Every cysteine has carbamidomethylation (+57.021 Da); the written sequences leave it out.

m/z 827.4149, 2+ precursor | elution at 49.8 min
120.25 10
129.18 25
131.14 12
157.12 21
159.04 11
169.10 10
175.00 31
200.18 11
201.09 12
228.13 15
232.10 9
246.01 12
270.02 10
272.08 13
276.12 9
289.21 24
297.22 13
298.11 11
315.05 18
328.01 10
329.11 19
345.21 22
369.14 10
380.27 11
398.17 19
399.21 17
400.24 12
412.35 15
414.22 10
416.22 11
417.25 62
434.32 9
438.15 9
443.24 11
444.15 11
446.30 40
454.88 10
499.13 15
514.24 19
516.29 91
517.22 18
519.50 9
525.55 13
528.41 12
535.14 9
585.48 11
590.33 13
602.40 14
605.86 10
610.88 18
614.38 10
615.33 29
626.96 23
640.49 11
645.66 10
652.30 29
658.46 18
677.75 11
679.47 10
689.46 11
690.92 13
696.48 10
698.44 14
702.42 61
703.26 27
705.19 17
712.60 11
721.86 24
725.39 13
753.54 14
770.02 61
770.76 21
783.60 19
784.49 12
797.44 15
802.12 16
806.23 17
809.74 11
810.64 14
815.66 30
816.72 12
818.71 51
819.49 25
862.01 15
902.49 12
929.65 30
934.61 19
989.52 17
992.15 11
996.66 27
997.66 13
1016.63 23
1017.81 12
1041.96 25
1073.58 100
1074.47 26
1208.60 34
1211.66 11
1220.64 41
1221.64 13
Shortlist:
- SASSTFGSNLSVVQNR [secure]
Molecular formula: C68H112N22O26; Monoisotopic mass: 1652.8118 Da; Mass error: +2.1 ppm; Explained intensity: 41%; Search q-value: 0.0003; Protein: Flagellin (KEC54_07050, A0A2N9AVT2); Neutral mass: 1652.815 Da
Peak identities: 120.25 -> immonium F, 131.14 -> a2, 157.12 -> y1-H2O, 159.04 -> b2, 175.00 -> y1, 228.13 -> b3-H2O, 246.01 -> b3, 289.21 -> y2, 416.22 -> b5-H2O, 417.25 -> y3, 434.32 -> b5, 516.29 -> y4, 517.22 -> y4+i, 610.88 -> y11²⁺, 615.33 -> y5, 702.42 -> y6, 703.26 -> y6+i, 725.39 -> b8, 797.44 -> y7-H2O, 818.71 -> precursor-H2O²⁺, 929.65 -> y8, 1016.63 -> y9, 1017.81 -> y9+i, 1073.58 -> y10, 1074.47 -> y10+i, 1220.64 -> y11, 1221.64 -> y11+i

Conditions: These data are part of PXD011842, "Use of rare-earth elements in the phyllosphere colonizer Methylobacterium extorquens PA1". Sample: Methylorubrum extorquens PA1. Sample conditions: strain: PA1; material: bacterial cells. The sample was digested using trypsin. Fragmentation was carried out by HCD, with Orbitrap Fusion as the instrument. MS2 resolution: low (0.5 m/z tolerance).